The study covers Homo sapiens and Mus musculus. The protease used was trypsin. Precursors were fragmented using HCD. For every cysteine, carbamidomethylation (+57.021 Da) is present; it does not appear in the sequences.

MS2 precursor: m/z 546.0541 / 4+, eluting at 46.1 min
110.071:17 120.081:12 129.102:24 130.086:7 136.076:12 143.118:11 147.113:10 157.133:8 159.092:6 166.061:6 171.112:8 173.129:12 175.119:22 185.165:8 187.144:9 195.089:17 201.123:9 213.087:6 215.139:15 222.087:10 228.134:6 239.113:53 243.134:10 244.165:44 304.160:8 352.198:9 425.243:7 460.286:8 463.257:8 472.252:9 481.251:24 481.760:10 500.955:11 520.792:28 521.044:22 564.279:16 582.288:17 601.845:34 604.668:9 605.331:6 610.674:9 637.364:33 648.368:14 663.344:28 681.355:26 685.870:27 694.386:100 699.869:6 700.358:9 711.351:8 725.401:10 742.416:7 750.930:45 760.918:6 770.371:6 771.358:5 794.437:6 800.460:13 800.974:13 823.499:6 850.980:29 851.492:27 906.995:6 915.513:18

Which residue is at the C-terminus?
Arginine, i.e. R.

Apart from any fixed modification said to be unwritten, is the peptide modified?
No, there is none to report.

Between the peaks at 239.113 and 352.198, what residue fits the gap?
The interval measures 113.085 and matches leucine or isoleucine (L/I), residue mass 113.084.

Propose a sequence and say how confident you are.
1. THIETVINALKTERDVSVR 99%

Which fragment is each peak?
175.119 = y1; 460.286 = y4; 481.251 = y8(2+); 601.845 = y10(2+); 637.364 = y11(2+); 425.243 = y11(3+); 694.386 = y12(2+); 463.257 = y12(3+); 750.930 = y13(2+); 500.955 = y13(3+); 800.460 = y14(2+); 850.980 = y15(2+); 915.513 = y16(2+); 610.674 = y16(3+); 648.368 = y17(3+); 520.792 = y18(4+); 239.113 = b2; 352.198 = b3; 582.288 = b5; 681.355 = b6; 794.437 = b7; 472.252 = y8-H2O(2+); 685.870 = y12-NH3(2+); 742.416 = y13-NH3(2+); 906.995 = y16-NH3(2+); 564.279 = b5-H2O; 663.344 = b6-H2O; 173.129 = internal TV-CO; 201.123 = internal TV; 215.139 = internal IE-CO; 228.134 = internal IN; 243.134 = internal IE; 110.071 = imm. H; 521.044 = y18(4+) 13C